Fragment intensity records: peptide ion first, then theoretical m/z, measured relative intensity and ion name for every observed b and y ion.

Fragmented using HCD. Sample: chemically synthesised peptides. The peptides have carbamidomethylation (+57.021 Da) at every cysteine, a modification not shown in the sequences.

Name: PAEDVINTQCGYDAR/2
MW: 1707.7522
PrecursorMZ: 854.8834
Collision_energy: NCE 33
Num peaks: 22
169.097 43 b2
175.119 13 y1
246.156 76 y2
298.140 35 b3
361.183 9 y3
413.167 100 b4
512.235 47 b5
524.246 3 y4
581.268 14 y5
625.319 9 b6
739.362 3 b7
741.298 18 y6
806.357 2 y14^2
840.410 2 b8
869.357 16 y7
970.405 29 y8
1084.448 74 y9
1197.532 58 y10
1296.600 18 y11
1411.627 14 y12
1540.670 11 y13
1611.707 8 y14

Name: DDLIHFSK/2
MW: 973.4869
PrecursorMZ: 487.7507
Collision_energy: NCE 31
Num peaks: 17
147.113 44 y1
231.061 43 b2
234.145 18 y2
259.640 4 y4^2
316.182 4 y5^2
344.145 47 b3
371.182 3 b6^2
372.724 35 y6^2
381.213 50 y3
430.237 29 y7^2
457.229 5 b4
518.272 100 y4
594.288 15 b5
631.356 80 y5
741.357 8 b6
744.440 38 y6
859.467 5 y7

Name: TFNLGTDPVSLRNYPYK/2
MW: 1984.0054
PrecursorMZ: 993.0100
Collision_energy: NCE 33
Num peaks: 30
147.113 8 y1
249.123 31 b2
310.176 6 y2
363.166 45 b3
407.229 30 y3
476.250 8 b4
533.272 3 b5
570.292 4 y4
618.840 20 y10^2
634.320 3 b6
676.354 3 y11^2
684.335 1 y5
726.878 1 y12^2
749.346 5 b7
755.388 7 y13^2
811.930 8 y14^2
840.436 9 y6
868.952 13 y15^2
942.486 1 y16^2
953.520 5 y7
1040.552 19 y8
1139.621 4 y9
1236.674 100 y10
1301.685 1 b12
1351.700 12 y11
1415.728 1 b13
1452.748 7 y12
1509.770 21 y13
1578.791 5 b14
1622.854 4 y14

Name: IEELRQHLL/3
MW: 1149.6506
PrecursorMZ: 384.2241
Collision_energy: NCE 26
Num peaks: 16
132.102 4 y1
243.134 7 b2
245.186 13 y2
333.706 1 y5^2
372.177 1 b3
382.245 2 y3
390.248 9 y6^2
453.743 37 b7^2
454.769 20 y7^2
510.285 29 b8^2
519.291 100 y8^2
641.362 1 b5
666.405 3 y5
769.420 5 b6
779.489 4 y6
906.479 4 b7

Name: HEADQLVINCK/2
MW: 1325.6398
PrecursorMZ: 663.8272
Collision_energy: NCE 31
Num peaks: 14
147.113 39 y1
267.109 100 b2
307.143 59 y2
421.186 82 y3
453.173 22 b4
534.270 50 y4
581.231 19 b5
694.315 50 b6
746.423 22 y6
793.384 70 b7
906.468 35 b8
989.508 21 y8
1060.546 78 y9
1189.588 30 y10

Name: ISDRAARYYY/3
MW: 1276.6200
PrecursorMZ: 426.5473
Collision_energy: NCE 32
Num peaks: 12
182.081 8 y1
201.123 1 b2
345.145 3 y2
385.717 3 b7^2
467.249 1 b8^2
481.746 16 y7^2
539.259 7 y8^2
548.780 1 b9^2
582.775 100 y9^2
664.309 1 y4
735.346 3 y5
806.383 6 y6

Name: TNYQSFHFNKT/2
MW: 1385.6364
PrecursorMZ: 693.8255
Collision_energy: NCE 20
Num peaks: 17
216.098 43 b2
248.160 14 y2
362.203 13 y3
379.161 20 b3
507.220 12 b4
509.272 24 y4
586.280 31 y9^2
634.296 100 b10^2
643.302 23 y10^2
646.331 20 y5
793.399 12 y6
878.379 19 b7
880.431 29 y7
1008.490 25 y8
1025.448 17 b8
1139.490 19 b9
1171.553 29 y9

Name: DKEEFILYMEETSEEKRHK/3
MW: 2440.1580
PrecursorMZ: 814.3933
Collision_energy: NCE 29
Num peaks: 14
147.113 100 y1
244.129 37 b2
373.172 29 b3
585.281 22 b9^2
762.367 28 b6
783.865 66 y12^2
840.406 94 y13^2
896.949 52 y14^2
913.485 47 y7
970.483 52 y15^2
1014.533 22 y8
1035.004 69 y16^2
1099.525 78 y17^2
1272.618 27 y10